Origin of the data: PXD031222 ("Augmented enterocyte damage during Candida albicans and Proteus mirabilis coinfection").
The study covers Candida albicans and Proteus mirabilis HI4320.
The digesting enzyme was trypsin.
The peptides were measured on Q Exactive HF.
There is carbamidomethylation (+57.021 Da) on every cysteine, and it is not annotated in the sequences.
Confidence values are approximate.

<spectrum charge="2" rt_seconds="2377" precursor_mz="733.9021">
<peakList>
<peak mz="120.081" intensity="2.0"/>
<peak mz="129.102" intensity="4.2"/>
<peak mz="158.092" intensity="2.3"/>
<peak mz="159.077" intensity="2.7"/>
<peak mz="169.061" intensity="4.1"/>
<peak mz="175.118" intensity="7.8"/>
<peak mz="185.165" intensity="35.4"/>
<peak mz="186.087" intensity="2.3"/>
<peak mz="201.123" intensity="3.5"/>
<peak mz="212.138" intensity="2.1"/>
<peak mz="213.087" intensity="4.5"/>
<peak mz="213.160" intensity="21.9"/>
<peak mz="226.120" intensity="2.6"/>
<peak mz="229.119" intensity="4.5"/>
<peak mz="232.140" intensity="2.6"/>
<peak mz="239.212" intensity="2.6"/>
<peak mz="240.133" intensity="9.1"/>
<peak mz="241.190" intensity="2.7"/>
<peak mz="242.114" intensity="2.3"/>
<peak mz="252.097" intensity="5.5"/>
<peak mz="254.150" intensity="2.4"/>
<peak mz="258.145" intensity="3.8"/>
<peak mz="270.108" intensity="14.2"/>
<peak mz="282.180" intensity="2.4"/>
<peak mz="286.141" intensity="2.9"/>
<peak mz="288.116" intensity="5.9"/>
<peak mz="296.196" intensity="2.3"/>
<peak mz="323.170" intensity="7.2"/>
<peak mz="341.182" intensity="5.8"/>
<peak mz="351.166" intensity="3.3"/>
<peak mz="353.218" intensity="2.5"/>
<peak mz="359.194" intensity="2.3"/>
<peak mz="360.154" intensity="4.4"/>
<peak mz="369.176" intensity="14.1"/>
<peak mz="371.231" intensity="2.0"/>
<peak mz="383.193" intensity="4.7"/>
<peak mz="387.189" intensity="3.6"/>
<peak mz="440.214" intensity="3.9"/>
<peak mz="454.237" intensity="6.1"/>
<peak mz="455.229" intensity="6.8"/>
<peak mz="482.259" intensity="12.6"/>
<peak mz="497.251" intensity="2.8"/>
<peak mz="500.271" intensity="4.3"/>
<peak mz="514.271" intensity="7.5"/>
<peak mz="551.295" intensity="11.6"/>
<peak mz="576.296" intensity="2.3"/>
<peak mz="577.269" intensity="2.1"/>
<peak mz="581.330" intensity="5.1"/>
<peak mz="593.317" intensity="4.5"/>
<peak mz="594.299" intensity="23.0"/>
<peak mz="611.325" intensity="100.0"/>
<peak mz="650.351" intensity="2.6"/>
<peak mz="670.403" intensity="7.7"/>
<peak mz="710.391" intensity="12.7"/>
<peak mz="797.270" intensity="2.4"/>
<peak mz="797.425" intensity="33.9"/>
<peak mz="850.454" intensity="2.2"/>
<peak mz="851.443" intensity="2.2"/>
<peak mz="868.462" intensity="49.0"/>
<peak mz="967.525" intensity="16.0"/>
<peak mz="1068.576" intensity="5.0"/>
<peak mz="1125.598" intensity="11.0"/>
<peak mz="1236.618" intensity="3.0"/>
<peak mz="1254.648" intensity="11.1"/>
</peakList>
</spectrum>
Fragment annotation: y1 175.118; y2 232.140; y5 514.271; y6 611.325; y7 710.391; y8 797.425; y9 868.462; y10 967.525; y11 1068.576; y12 1125.598; y13 1254.648; b2 213.160; b5 500.271; y1-17 158.092; y6-17 594.299; y9-18 850.454; y9-17 851.443; b5-18 482.259; b6-18 581.330; a2 185.165; int(GT) 159.077; int(QG) 186.087; int(TV) 201.123; int(PQ) 226.120; int(VE) 229.119; int(GTV-18) 240.133; int(GTV) 258.145; int(EGT-18) 270.108; int(VEG) 286.141; int(EGT) 288.116; int(PPQ) 323.170; int(TVAS) 359.194; int(VEGT) 387.189
Candidates, best first:
#1 LVEGTVASVPPQGGR [99%]
Mods: none; Molecular formula: C63H107N19O21; Theoretical neutral mass: 1465.7889 Da; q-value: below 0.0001; From protein: ATP-dependent Clp protease ATP-binding subunit ClpX (clpX, B4EU54); Position in protein: 214-228; Order not shown by the fragments: L1-V2, P11-G13